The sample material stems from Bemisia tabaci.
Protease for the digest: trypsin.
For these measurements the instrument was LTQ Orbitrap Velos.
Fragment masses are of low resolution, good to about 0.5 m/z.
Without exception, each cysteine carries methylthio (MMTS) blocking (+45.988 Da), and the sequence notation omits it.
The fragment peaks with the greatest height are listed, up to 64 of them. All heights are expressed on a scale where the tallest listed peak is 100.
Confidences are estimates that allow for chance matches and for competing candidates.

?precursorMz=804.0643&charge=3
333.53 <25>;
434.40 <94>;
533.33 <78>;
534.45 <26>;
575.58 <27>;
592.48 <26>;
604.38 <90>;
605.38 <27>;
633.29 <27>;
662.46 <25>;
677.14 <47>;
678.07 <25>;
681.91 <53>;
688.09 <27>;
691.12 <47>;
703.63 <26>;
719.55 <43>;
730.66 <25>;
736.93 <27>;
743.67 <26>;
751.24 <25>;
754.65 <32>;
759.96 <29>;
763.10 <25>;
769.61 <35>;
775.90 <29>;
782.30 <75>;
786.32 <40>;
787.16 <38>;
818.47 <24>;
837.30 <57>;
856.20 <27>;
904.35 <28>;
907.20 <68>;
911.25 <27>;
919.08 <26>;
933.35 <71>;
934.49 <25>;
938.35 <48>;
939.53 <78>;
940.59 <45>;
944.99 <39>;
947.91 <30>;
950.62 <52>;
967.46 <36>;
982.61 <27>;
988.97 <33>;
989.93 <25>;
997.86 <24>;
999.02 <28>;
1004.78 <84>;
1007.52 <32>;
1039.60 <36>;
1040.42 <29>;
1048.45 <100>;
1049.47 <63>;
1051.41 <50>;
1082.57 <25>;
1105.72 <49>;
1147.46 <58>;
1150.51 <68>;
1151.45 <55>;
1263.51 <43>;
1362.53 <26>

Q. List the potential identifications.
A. {"AELACVYAALVLVDDDVAVTGEK": "99%"}

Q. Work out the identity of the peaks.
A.
ion	m/z
y5	533.33
y5 isotope	534.45
b11²⁺	575.58
y6	604.38
y6 isotope	605.38
b6	633.29
b13²⁺	681.91
y14²⁺	736.93
y8	818.47
b17²⁺	904.35
y9	933.35
y9 isotope	934.49
b9	938.35
b19²⁺	988.97
b20²⁺	1039.60
y10	1048.45
y10 isotope	1049.47
b10	1051.41
y21²⁺	1105.72
y11	1147.46
b11	1150.51
b11 isotope	1151.45
b12	1263.51
b13	1362.53

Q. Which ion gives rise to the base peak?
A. The ion at m/z 1048.45 is y10, corresponding to the last 10 residues (DDDVAVTGEK), charge 1+.

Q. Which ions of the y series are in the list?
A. y5, y6, y8, y9, y10, y11, y14 and y21.

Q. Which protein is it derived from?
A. Large ribosomal subunit protein P1 (BEMITA_LOCUS6586, A0A9P0C8H0), residues 6 to 28.

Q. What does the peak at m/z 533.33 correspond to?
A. Ion y5 is the peak at m/z 533.33: the last 5 residues (VTGEK), charge 1+.